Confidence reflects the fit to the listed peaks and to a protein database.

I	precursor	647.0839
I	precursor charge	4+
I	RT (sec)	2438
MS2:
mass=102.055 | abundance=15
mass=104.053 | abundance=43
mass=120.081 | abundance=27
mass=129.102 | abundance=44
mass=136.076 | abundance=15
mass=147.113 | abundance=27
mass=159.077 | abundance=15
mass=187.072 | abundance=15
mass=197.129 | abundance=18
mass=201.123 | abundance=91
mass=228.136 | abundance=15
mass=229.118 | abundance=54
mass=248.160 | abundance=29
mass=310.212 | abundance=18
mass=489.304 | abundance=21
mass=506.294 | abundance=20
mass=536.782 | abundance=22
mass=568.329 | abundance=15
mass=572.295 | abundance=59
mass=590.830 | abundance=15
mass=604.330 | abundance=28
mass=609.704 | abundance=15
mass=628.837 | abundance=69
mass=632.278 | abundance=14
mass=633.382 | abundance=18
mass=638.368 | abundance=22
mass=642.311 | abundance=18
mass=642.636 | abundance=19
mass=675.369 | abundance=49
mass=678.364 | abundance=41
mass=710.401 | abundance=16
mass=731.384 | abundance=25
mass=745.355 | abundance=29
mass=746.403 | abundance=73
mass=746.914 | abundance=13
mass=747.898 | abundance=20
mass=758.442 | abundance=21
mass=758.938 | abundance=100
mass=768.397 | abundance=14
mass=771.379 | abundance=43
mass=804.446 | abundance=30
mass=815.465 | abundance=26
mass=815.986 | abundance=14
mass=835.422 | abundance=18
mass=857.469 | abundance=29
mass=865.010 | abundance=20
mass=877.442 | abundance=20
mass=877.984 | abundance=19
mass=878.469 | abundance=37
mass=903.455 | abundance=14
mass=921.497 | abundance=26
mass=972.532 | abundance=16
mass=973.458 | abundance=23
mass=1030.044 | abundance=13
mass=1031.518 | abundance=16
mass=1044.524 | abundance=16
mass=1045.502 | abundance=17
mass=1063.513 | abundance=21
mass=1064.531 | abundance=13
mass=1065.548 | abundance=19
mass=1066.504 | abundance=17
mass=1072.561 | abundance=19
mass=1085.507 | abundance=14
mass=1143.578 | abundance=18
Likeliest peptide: DIIDADTSFIDEIGLKEHLSPTR - 90% / GFLHLYNGQEAVLAGSLHAMDLTK - 5%
Different peptides fit this precursor.
Theoretical neutral mass: 2584.3021 Da; Mass error: +1.7 ppm; Explained intensity: 18%; Backbone bonds with an ion: 6 of 22; Source protein: Fe-S metabolism associated SufE (Celly_1517, F0R9K9); Location: 95-117; Taxon: Cellulophaga lytica
Annotated peaks, taking the likeliest candidate: a2 201.123; b2 229.118; y14^2+ 804.446; immonium F 120.081; y16^2+ 921.497; y13^2+ 747.898; y15^2+ 877.984; y6 710.401; immonium E 102.055

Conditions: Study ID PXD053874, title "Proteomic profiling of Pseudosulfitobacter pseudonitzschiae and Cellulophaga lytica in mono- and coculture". Species listed for the study: Cellulophaga lytica and Pseudosulfitobacter pseudonitzschiae. Recorded for this sample: material: cells from agar colonies; medium: RMAR agar (1.2% agar). Proteins were digested with trypsin. The peptide ions were fragmented by HCD; the mass spectrometer was Orbitrap Exploris 480.